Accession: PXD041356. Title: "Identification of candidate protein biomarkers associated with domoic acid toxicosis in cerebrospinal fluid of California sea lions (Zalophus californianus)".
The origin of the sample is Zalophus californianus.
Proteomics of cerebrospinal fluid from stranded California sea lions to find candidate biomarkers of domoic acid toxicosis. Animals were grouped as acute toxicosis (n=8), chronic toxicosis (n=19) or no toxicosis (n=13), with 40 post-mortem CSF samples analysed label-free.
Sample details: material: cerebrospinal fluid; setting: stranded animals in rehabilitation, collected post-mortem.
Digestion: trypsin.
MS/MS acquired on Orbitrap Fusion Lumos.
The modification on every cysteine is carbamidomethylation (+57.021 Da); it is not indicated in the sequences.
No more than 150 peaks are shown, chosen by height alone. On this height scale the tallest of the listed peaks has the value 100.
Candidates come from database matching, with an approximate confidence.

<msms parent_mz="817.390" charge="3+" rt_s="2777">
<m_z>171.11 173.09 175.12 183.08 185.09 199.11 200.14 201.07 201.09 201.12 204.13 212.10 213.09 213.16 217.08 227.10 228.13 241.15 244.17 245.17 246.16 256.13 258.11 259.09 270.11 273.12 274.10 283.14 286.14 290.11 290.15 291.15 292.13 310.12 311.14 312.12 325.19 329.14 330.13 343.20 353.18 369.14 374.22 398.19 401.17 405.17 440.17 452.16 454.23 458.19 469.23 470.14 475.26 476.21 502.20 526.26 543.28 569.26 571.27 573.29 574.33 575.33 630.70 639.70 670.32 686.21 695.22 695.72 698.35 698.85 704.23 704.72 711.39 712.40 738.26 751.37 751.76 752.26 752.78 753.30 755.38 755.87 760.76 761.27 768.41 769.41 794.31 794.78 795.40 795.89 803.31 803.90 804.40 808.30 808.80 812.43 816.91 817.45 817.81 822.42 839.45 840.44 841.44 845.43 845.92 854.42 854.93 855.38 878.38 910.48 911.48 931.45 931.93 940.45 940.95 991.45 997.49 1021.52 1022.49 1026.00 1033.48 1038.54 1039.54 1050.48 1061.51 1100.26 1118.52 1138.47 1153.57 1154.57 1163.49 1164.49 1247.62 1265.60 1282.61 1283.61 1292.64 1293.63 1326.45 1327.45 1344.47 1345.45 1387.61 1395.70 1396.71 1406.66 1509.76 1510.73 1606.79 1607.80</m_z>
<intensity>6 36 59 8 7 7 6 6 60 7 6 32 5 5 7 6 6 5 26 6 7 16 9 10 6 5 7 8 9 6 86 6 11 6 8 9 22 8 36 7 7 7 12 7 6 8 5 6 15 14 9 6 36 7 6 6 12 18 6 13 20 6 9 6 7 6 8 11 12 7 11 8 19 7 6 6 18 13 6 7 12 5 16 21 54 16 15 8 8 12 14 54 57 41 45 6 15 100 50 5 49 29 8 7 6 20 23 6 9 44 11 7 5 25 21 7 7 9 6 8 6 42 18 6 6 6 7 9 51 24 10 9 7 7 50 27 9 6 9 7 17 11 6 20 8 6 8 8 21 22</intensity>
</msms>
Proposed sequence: AEEAGIGDTPNLEDQAAGHVTQAR (0.99)
Matched intensity: 53% | Bonds covered: 20 of 23 | Protein: Microtubule-associated protein (MAPT, A0A6J2FQH1) | Protein's organism: Zalophus californianus | Observed mass: 2449.148 Da
Labelled peaks: 171.11 internal GI | 173.09 a2 | 175.12 y1 | 183.08 b2-H2O | 199.11 internal TP | 200.14 internal NL-CO | 201.09 b2 | 201.12 internal VT | 212.10 internal PN | 217.08 internal DT | 228.13 internal NL | 246.16 y2 | 258.11 internal EAG | 259.09 internal EE | 274.10 internal GDT | 286.14 internal IGD | 312.12 b3-H2O | 325.19 internal PNL | 330.13 b3 | 374.22 y3 | 401.17 b4 | 454.23 internal PNLE | 458.19 b5 | 475.26 y4 | 543.28 a6 | 569.26 internal PNLED | 571.27 b6 | 574.33 y5 | 575.33 y5 13C | 698.35 y13^2 | 698.85 y13^2 13C | 711.39 y6 | 768.41 y7 | 769.41 y7 13C | 803.90 y15^2 | 804.40 y15^2 13C | 822.42 y8-NH3 | 839.45 y8 | 854.42 y16^2 | 854.93 y16^2 13C | 910.48 y9 | 911.48 y9 13C | 931.93 y18-NH3^2 | 940.45 y18^2 | 940.95 y18^2 13C | 1021.52 y10-NH3 | 1038.54 y10 | 1039.54 y10 13C | 1153.57 y11 | 1154.57 y11 13C | 1282.61 y12 | 1283.61 y12 13C | 1395.70 y13 | 1396.71 y13 13C | 1606.79 y15 | 1607.80 y15 13C